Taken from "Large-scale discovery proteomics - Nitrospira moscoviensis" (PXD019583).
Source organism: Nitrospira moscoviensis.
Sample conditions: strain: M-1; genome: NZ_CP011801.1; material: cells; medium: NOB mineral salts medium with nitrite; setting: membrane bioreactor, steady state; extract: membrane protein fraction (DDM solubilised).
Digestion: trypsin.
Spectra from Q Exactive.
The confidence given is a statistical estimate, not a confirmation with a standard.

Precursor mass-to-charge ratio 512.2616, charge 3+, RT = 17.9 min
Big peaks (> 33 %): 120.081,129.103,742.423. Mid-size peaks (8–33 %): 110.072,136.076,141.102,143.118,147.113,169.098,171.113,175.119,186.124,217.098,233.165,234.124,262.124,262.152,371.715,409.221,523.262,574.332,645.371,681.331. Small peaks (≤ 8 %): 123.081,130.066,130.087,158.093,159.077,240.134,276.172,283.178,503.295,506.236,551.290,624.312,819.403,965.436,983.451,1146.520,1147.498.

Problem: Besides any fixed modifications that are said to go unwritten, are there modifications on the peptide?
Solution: No.

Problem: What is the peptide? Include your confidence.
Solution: LFKYGSGTGTNFSR - high, 99%

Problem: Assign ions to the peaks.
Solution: 175.12 y1; 262.15 y2; 409.22 y3; 523.26 y4; 624.31 y5; 681.33 y6; 983.45 y10; 1146.52 y11; 158.09 y1-NH3; 506.24 y4-NH3; 965.44 y10-H2O; 186.12 b3-H2O++; 233.17 a2; 120.08 immonium F; 136.08 immonium Y

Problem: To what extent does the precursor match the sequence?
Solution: Against the calculated m/z of 512.2598, the error is +3.5 ppm.

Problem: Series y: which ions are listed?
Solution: y1, y2, y3, y4, y5, y6, y10 and y11.